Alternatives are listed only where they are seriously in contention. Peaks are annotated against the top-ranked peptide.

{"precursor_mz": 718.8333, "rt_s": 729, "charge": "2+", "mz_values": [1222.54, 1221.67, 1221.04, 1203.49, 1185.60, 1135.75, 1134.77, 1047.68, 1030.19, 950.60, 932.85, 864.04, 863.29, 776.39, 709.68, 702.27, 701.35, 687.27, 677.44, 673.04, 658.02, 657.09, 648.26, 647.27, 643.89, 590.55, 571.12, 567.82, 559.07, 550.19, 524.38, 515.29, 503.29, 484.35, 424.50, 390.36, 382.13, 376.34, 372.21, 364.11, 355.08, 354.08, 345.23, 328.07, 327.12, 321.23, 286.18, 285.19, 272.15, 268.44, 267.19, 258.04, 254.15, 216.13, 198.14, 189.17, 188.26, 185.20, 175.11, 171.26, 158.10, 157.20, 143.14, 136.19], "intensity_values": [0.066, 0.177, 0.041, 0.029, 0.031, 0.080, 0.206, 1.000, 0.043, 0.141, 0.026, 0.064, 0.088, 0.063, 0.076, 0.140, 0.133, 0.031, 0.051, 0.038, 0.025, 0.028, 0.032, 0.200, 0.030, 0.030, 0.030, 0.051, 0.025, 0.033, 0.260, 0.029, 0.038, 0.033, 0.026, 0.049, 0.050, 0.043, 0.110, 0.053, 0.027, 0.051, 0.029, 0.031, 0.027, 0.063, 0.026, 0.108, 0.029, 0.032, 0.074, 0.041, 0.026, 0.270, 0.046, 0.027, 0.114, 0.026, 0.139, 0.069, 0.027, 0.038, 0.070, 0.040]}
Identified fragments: {"175.11": "y1+", "503.29": "y4+", "590.55": "y5+", "647.27": "y6+", "776.39": "y7+", "863.29": "y8+", "950.60": "y9+", "1047.68": "y10+", "524.38": "y10++", "1221.67": "y12+", "216.13": "b2+", "157.20": "y1-H2O+", "198.14": "b2-H2O+", "372.21": "b4-H2O+", "188.26": "a2+", "285.19": "b3-H2O+ or y2-H2O+", "1134.77": "y11+ or b12+", "648.26": "y6+ isotope", "1222.54": "y12+ isotope"}
Possible sequences:
1. NTSSPSSEGSLSQR [99%]
Formula: C55H93N19O26; Share of listed intensity explained: 61%; Backbone bonds with an ion: 9 of 13; Protein's organism: Homo sapiens; Termini: one end was not made by the enzyme

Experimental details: The study's record names Homo sapiens and Human coronavirus OC43. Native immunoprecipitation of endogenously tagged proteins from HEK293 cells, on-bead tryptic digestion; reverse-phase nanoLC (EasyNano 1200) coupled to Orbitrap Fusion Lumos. Recorded for this sample: strain: HEK293; material: cells. Digestion of the proteins employed trypsin. Acquired on Orbitrap Fusion Lumos with HCD. The fragment scans are low resolution (about ±0.5 m/z).